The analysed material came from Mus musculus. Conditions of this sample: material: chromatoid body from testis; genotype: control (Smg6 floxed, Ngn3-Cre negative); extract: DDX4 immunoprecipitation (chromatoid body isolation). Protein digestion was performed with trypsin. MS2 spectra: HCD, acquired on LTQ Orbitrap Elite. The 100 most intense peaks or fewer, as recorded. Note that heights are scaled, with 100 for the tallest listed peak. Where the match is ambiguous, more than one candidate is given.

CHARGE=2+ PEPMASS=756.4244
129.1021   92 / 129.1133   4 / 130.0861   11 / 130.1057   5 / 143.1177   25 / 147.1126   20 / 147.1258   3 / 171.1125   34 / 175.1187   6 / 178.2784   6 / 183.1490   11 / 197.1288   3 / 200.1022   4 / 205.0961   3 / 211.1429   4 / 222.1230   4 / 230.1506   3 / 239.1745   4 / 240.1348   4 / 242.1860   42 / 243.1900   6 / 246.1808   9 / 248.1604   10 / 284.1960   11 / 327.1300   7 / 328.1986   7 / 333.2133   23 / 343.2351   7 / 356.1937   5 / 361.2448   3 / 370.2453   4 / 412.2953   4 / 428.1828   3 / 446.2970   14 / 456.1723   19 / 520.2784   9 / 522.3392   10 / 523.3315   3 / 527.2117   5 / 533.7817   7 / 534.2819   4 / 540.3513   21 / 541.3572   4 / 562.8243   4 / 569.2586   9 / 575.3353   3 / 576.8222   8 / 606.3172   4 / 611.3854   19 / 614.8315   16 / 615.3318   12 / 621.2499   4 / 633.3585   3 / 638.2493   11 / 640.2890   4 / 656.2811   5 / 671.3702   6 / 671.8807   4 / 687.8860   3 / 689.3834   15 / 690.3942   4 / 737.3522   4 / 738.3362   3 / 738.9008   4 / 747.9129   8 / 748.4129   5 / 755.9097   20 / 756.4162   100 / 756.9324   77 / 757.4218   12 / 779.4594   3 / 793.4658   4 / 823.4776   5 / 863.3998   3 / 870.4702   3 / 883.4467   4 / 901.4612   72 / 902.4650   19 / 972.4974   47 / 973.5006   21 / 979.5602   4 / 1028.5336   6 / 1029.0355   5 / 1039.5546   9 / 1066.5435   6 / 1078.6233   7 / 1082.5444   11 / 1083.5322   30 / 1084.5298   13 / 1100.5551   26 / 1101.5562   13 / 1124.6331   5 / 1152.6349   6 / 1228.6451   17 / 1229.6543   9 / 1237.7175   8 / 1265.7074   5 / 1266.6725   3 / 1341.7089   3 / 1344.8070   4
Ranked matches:
- AVLKQAPDNEISVK - 99%
Modifications: none; Chemical formula: C66H114N18O22; Mass error: -0.8 ppm; Backbone bonds with an ion: 11 of 13; Organism: Mus musculus; Measured neutral mass: 1510.834 Da; Order not shown by the fragments: A1-V2, P7-D8
Peak labels: y1-H2O+ = 129.10, y1-NH3+ = 130.09, y1-H2O+ 13C = 130.11, a2+ = 143.12, y1+ = 147.11, b2+ = 171.11, internal QA = 200.10, internal LK = 242.19, internal LK 13C = 243.19, y2+ = 246.18, b3+ = 284.20, internal PDN = 327.13, internal KQA = 328.20, y3+ = 333.21, internal LKQ = 370.25, b4+ = 412.30, y4+ = 446.30, internal PDNE = 456.17, b5-H2O+ = 522.34, b10++ = 533.78, b10++ 13C = 534.28, b5+ = 540.35, b5+ 13C = 541.36, internal PDNEI = 569.26, y5+ = 575.34, y11-NH3++ = 606.32, b6+ = 611.39, y11++ = 614.83, y11++ 13C = 615.33, y12++ = 671.37, y6+ = 689.38, parent-NH3++ = 747.91, parent-NH3++ 13C = 748.41, b8+ = 823.48, y8-H2O+ = 883.45, y8+ = 901.46, y8+ 13C = 902.47, y9+ = 972.50, y9+ 13C = 973.50, b10+ = 1066.54, y10-H2O+ = 1082.54, y10-NH3+ = 1083.53, y10-NH3+ 13C = 1084.53, y10+ = 1100.56, y10+ 13C = 1101.56, y11+ = 1228.65, y11+ 13C = 1229.65, b12+ = 1266.67